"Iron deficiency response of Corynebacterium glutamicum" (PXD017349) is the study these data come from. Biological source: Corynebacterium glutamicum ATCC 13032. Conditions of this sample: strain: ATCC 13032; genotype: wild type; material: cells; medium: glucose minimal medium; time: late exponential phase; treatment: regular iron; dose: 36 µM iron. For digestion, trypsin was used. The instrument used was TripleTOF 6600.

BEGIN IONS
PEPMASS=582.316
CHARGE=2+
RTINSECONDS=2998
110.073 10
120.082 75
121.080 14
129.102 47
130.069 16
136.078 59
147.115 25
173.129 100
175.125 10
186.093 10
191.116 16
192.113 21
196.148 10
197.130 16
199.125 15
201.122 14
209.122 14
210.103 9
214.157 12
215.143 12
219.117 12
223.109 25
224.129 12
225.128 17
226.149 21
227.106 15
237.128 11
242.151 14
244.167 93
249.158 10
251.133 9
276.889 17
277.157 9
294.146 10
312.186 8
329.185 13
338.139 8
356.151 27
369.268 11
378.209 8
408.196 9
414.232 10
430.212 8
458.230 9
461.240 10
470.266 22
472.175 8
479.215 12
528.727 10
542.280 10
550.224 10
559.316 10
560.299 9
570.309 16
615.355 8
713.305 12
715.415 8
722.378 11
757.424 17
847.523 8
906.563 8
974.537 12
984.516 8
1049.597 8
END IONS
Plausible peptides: {"SLQLYTVDPK": 0.99}
Modifications: none | Formula: C53H86N12O17 | Theoretical neutral mass: 1162.6234 Da | Share of listed intensity explained: 36% | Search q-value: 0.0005 | Taxon: Corynebacterium glutamicum
Annotation: 129.102 is y1-H2O, 136.078 is imm. Y, 147.115 is y1, 173.129 is a2, 201.122 is b2, 244.167 is y2, 329.185 is b3, 378.209 is internal LYT, 479.215 is internal YTVD, 542.280 is y5-NH3, 559.316 is y5, 722.378 is y6